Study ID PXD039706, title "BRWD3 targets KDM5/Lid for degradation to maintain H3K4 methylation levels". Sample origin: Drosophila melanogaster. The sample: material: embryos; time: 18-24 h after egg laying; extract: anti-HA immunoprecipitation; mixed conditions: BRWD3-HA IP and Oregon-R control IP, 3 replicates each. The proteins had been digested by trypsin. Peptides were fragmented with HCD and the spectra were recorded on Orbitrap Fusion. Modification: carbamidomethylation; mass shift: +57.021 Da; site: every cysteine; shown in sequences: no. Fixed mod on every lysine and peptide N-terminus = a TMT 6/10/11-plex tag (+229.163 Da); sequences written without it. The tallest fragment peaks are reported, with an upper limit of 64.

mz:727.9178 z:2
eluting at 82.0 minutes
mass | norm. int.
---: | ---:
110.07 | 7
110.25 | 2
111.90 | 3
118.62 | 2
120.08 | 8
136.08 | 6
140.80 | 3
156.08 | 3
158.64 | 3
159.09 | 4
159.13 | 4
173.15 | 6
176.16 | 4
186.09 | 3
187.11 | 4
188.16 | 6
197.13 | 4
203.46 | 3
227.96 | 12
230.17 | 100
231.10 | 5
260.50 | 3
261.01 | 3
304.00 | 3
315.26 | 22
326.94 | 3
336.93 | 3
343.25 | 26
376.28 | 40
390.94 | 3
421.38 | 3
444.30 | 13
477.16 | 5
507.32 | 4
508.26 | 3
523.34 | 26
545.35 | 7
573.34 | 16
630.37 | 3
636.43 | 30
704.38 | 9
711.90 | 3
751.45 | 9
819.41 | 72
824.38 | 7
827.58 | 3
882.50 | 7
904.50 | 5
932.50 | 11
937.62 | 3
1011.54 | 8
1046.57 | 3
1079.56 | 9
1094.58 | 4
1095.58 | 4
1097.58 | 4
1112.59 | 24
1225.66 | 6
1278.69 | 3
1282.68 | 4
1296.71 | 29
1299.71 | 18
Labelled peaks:
120.08	immonium F
230.17	intact tag
231.10	internal-TE
315.26	a1
343.25	b1
376.28	y1
444.30	b2
477.16	internal-TEMD
523.34	y2
545.35	a3
573.34	b3
636.43	y3
704.38	b4
751.45	y4
819.41	b5
882.50	y5
904.50	a6
932.50	b6
1011.54	y6
1079.56	b7
1094.58	y7-H2O
1095.58	y7-H2O isotope
1112.59	y7
Shortlist: {"LTEMDIFK": "confident, 99%"}
Modifications: only the fixed ones
Precursor mass error: -3.2 ppm
Bonds covered: 7 of 7
Residues the ladder does not order: none